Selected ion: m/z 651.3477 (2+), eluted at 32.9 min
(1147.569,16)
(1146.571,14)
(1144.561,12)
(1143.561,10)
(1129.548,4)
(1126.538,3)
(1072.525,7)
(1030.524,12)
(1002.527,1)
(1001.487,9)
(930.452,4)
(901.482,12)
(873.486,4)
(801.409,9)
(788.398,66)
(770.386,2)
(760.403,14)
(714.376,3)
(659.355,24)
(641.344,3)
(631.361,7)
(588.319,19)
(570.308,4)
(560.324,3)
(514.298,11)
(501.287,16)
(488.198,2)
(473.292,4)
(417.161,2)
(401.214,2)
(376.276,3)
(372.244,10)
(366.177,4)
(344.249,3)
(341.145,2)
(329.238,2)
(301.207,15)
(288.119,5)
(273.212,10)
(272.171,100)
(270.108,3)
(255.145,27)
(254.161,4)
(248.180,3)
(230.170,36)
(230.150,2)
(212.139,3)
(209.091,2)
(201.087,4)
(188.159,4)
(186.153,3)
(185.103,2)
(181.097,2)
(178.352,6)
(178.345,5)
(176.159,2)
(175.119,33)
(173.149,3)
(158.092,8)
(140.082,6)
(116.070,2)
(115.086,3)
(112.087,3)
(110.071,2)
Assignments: y1+ (175.119), y2+ (272.171), y3+ (401.214), y4+ (514.298), y6+ (714.376), y7+ (801.409), y8+ (930.452), y9+ (1001.487), b1+ (301.207), b2+ (372.244), b3+ (501.287), b4+ (588.319), b5+ (659.355), b6+ (788.398), b7+ (901.482), b8+ (1030.524), y1-NH3+ (158.092), y2-H2O+ (254.161), y2-NH3+ (255.145), b4-H2O+ (570.308), b5-H2O+ (641.344), b6-H2O+ (770.386), a1+ (273.212), a2+ (344.249), a3+ (473.292), a4+ (560.324), a5+ (631.361), a6+ (760.403), a7+ (873.486), a8+ (1002.527), int(AE) (201.087), int(AES-H2O) (270.108), int(AES) (288.119), int(ESAE) (417.161), Imm-R-NH3 (112.087), intact tag (230.170)
Ranked matches: {"(tmt)-AAESAEIEPR": "high"}
Formula: C52[13C]4H93N14[15N]O20
Bonds covered: 9 of 9
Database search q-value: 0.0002
Protein match: E3 ubiquitin-protein ligase RAD18 (RAD18, Q9NS91)
Residues: 480-489
Organism: Homo sapiens
Residues whose order the peaks leave open: none

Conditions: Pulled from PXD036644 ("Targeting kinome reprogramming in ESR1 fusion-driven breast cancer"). Species listed for the study: Homo sapiens and Mus musculus. Protease used: trypsin. These are HCD spectra acquired on LTQ Orbitrap.